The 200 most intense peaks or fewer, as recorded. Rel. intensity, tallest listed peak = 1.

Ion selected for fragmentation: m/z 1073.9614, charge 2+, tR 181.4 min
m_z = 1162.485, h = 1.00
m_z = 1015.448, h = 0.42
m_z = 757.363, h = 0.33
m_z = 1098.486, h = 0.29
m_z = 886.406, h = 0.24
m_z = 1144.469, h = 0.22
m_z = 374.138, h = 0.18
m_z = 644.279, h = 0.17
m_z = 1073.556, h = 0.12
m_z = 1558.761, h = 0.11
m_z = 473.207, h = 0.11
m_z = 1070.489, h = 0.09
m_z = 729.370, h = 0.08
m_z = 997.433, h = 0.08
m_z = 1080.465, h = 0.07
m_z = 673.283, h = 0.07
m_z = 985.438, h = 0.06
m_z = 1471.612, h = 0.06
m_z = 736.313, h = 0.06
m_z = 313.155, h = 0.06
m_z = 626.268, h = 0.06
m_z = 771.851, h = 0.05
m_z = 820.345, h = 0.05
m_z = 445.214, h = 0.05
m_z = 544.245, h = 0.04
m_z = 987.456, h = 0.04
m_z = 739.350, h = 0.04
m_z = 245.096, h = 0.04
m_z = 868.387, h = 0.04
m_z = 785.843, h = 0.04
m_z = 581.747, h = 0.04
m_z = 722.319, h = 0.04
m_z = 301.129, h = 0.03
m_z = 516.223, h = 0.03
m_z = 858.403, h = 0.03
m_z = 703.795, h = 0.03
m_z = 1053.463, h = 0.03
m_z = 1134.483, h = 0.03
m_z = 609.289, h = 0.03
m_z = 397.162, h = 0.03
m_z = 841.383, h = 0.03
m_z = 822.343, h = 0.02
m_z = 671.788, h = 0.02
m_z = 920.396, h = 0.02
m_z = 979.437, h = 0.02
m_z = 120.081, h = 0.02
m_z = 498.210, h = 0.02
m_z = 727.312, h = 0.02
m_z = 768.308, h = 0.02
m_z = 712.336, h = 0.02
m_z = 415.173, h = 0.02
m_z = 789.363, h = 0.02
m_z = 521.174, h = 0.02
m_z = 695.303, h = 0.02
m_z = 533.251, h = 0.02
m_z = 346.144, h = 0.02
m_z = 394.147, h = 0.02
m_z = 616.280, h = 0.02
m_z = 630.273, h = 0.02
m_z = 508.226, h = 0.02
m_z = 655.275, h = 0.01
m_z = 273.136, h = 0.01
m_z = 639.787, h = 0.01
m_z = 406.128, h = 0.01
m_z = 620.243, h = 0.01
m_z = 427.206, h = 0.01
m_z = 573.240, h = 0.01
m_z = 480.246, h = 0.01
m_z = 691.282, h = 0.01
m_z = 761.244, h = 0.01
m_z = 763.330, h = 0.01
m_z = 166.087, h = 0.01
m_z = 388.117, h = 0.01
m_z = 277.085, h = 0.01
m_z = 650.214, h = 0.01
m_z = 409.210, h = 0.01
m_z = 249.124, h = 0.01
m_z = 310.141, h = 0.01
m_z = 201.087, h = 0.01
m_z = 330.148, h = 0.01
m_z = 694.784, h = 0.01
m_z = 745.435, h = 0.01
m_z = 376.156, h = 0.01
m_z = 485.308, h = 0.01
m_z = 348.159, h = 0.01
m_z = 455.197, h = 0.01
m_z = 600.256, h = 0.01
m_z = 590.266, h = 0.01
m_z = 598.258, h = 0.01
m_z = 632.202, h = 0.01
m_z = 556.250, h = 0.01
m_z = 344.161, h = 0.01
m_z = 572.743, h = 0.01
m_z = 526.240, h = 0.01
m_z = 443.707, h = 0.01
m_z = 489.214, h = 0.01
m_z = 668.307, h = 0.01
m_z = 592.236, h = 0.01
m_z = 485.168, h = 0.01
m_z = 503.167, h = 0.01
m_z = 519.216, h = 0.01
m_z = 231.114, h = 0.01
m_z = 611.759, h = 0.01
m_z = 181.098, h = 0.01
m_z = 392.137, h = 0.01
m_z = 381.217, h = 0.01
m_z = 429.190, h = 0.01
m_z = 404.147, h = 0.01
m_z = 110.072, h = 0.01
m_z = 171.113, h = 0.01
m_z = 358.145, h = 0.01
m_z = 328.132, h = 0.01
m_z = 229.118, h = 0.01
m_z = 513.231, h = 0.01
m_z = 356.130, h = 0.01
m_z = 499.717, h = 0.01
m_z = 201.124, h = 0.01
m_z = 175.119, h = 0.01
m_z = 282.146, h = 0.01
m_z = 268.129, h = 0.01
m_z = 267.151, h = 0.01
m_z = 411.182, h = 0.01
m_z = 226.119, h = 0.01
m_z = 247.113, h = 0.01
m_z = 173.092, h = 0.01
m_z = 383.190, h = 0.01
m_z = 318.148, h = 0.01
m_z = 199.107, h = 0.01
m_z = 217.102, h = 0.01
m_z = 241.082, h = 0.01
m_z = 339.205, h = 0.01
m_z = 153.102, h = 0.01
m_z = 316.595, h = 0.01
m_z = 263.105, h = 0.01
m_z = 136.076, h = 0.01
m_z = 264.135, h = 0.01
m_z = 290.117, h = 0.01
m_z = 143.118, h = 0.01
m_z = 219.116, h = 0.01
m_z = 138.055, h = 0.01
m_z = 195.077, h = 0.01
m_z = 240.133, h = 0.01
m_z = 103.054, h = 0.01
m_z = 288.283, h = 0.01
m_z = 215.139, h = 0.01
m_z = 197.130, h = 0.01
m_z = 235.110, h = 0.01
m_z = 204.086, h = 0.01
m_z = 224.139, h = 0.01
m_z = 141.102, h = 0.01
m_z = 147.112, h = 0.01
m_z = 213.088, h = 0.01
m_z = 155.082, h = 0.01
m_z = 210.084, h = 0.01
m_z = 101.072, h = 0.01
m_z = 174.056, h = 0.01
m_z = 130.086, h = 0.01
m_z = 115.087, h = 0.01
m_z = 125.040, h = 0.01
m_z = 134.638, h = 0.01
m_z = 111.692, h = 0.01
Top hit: HYNTQIEEM(+15.99)PM(+15.99)EVAEFF
Confidence in the match: near certain, 99%
PTMs: oxidation on M9 and oxidation on M11 | Formula: C95H135N21O32S2 | Precursor error: +2.7 ppm | Share of listed intensity explained: 74% | Bonds covered: 14 of 16 | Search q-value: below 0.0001 | Protein match: RNA helicase (BN1205_001330, A0A0F7VFL4) | Position in protein: 396-412 | Organism: Toxoplasma gondii | Residues the ladder does not order: H1-Y2, A14-E15
Peak annotations: 1162.49 -> b9, 1015.45 -> b8, 757.36 -> b6, 1098.49 -> b9-CH4SO, 886.41 -> b7, 1144.47 -> b9-H2O, 374.14 -> internal EM(+15.99)P, 644.28 -> b5, 473.21 -> internal PM(+15.99)EV, 729.37 -> a6, 997.43 -> b8-H2O, 673.28 -> internal PM(+15.99)EVAE, 985.44 -> y8, 1471.61 -> b12-CH4SO, 313.16 -> y2, 626.27 -> b5-H2O, 544.25 -> internal PM(+15.99)EVA, 987.46 -> a8, 739.35 -> b6-H2O, 245.10 -> internal M(+15.99)P, 581.75 -> b9++, 301.13 -> b2, 516.22 -> b4, 703.80 -> b11++, 1134.48 -> a9, 397.16 -> b3-H2O, 120.08 -> immonium F, 498.21 -> b4-H2O, 768.31 -> b12++, 415.17 -> b3, 521.17 -> internal EM(+15.99)PM(+15.99), 616.28 -> a5, 630.27 -> b10++, 508.23 -> b8++, 273.14 -> a2, 406.13 -> internal EEM(+15.99), 166.09 -> y1, 388.12 -> internal EEM(+15.99)-H2O, 277.09 -> internal EM(+15.99), 201.09 -> internal AE, 330.15 -> internal AEF-H2O, 694.78 -> b11-H2O++, 376.16 -> internal M(+15.99)EV, 348.16 -> internal AEF, 572.74 -> b9-H2O++, 519.22 -> internal IEEM(+15.99), 110.07 -> immonium H, 171.11 -> internal VA, 358.15 -> internal M(+15.99)EV-H2O, 229.12 -> internal EV, 513.23 -> y4, 356.13 -> internal EM(+15.99)P-H2O, 499.72 -> b8-NH3++, 201.12 -> internal EV-CO, 173.09 -> internal AE-CO, 217.10 -> internal M(+15.99)P-CO, 136.08 -> immonium Y, 143.12 -> internal VA-CO, 101.07 -> immonium Q

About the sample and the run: The study covers Homo sapiens and Toxoplasma gondii RH. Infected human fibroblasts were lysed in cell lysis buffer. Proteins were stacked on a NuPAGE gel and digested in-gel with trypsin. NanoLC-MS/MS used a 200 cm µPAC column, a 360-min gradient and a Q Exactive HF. Sample conditions: strain: RH AP2XII-1 mAID / AP2XI-2 mAID; material: infected human foreskin fibroblast cells; genotype: AP2XII-1 and AP2XI-2 conditional double knockdown (auxin-inducible degron); treatment: indole-3-acetic acid (AP2 depletion); time: 48 h; medium: DMEM with 10% fetal bovine serum. The protein sample was treated with trypsin for digestion. These spectra were measured on Q Exactive HF.